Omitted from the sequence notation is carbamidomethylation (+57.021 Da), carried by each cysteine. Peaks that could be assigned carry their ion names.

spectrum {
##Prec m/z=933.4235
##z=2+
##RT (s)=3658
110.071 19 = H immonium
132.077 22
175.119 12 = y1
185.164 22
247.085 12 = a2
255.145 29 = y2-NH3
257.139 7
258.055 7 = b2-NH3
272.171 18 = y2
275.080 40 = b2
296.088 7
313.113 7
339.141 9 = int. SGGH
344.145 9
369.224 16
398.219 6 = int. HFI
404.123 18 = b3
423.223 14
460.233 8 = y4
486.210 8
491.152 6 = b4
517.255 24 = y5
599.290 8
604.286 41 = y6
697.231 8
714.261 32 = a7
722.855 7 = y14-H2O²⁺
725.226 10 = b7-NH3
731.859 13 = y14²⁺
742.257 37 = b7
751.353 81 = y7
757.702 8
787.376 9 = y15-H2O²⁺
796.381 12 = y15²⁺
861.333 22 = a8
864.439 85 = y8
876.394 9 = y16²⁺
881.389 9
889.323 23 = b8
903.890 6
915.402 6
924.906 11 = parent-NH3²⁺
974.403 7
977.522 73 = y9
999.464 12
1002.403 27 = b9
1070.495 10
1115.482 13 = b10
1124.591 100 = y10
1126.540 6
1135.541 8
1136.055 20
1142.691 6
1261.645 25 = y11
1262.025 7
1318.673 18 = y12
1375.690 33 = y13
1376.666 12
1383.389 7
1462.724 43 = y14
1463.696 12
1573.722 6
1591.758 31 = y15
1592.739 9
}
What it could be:
* NCESGGHFIIFSGGMPR (high, 99%)
Modifications: only the fixed ones | Molecular formula: C80H120N24O24S2 | Mass error: -1.3 ppm | Matched intensity: 78% | Bonds covered: 15 of 16 | Species: Homo sapiens | Observed mass: 1864.832 Da | Order not shown by the fragments: G14-M15

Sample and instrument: Biological source: Homo sapiens. Sample conditions: clinical group: histologically normal; time: adult; material: spinal cord; extract: basic reversed-phase peptide fractionation; method: basic reversed-phase fractionation, LTQ Orbitrap Elite; fraction: 24. Cleavage enzyme: trypsin. Peptides were fragmented with HCD.